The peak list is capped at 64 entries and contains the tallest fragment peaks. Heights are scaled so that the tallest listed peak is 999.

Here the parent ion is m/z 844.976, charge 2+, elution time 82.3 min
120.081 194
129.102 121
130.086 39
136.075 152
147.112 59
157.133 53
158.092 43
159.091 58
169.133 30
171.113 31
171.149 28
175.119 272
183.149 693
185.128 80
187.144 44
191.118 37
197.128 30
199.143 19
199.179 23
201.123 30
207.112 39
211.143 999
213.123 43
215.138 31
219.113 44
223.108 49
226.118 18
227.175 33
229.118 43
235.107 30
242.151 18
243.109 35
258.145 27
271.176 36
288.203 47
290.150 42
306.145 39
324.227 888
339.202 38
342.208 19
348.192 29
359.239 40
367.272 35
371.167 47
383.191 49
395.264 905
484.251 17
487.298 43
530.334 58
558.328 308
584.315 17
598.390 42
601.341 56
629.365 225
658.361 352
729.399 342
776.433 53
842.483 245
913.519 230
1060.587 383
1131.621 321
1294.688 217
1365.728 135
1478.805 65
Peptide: (+26)-ALLAYAFALAGNQALR
Probability correct: 0.90
Mods: an acetaldehyde adduct on the N-terminus | Monoisotopic mass: 1687.9410 Da | Bonds covered: 14 of 15 | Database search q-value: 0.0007 | Measured neutral mass: 1687.937 Da
Peak assignments: 211.14 (b2), 395.26 (b4), 324.23 (b3), 183.15 (a2), 1060.59 (y10), 658.36 (y6), 729.40 (y7), 1131.62 (y11), 558.33 (b5), 175.12 (y1), 842.48 (y8), 913.52 (y9), 629.37 (b6), 1294.69 (y12), 120.08 (F immonium), 136.08 (Y immonium), 1365.73 (y13), 185.13 (int(LA)), 1478.81 (y14), 530.33 (a5), 601.34 (y5), 157.13 (int(LA-CO)), 776.43 (b7), 288.20 (y2), 371.17 (int(AGNQ)), 219.11 (int(AF)), 487.30 (y4), 158.09 (y1-NH3), 290.15 (int(AFA)), 359.24 (y3), 207.11 (int(AY-CO)), 306.15 (int(AYA)), 191.12 (int(AF-CO)), 271.18 (y2-NH3), 243.11 (int(NQ)), 367.27 (a4), 227.18 (int(LL)), 235.11 (int(AY)), 348.19 (int(LAY)), 199.18 (int(LL-CO)), 242.15 (int(LAG)), 584.32 (y5-NH3)

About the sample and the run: Digested with trypsin. For these measurements the instrument was Q Exactive.